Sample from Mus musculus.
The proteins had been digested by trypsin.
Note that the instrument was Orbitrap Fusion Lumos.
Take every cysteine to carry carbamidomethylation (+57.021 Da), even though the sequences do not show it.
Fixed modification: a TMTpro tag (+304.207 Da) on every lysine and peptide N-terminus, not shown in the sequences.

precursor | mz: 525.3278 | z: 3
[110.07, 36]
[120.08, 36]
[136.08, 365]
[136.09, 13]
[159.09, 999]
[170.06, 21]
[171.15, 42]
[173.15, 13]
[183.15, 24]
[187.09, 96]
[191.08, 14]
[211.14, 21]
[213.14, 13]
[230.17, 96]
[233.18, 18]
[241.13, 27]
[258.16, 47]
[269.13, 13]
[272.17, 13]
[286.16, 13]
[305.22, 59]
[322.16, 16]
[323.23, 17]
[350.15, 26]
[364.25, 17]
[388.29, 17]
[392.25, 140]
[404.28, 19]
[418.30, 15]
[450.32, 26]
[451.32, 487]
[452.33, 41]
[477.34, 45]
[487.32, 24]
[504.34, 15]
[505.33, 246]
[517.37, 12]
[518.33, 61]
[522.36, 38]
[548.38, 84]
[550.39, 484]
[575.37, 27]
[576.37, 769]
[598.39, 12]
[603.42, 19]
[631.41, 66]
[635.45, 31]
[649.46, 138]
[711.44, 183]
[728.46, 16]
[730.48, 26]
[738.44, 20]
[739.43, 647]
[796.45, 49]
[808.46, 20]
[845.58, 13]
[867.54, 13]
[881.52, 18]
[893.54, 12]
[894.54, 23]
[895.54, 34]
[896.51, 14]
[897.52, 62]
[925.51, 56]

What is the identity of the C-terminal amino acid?
Lysine, K.

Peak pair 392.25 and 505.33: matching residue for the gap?
The interval measures 113.08 and matches leucine or isoleucine (L/I), residue mass 113.08.

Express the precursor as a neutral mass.
In daltons, 1572.962, from (m/z − 1.00728) × 3.

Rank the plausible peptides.
SLAYWVVK [0.99]

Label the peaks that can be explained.
159.09 -> immonium W | 576.37 -> b3 | 739.43 -> b4 | 451.32 -> y1 | 550.39 -> y2 | 136.08 -> immonium Y | 505.33 -> b2 | 711.44 -> a4 | 392.25 -> b1 | 649.46 -> y3 | 548.38 -> a3 | 897.52 -> a5 | 305.22 -> tag ion | 925.51 -> b5 | 258.16 -> int. WV-CO | 477.34 -> a2 | 350.15 -> int. YW | 487.32 -> b2-H2O | 364.25 -> a1 | 322.16 -> int. YW-CO | 286.16 -> int. WV

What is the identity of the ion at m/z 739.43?
The annotation at m/z 739.43 is b4, which stands for the first 4 residues (SLAY), charge 1+.

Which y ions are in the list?
y1, y2 and y3.

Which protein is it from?
DmX-like protein 2 (Dmxl2, Q8BPN8), residues 1798 to 1805.

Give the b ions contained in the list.
b1, b2, b3, b4 and b5.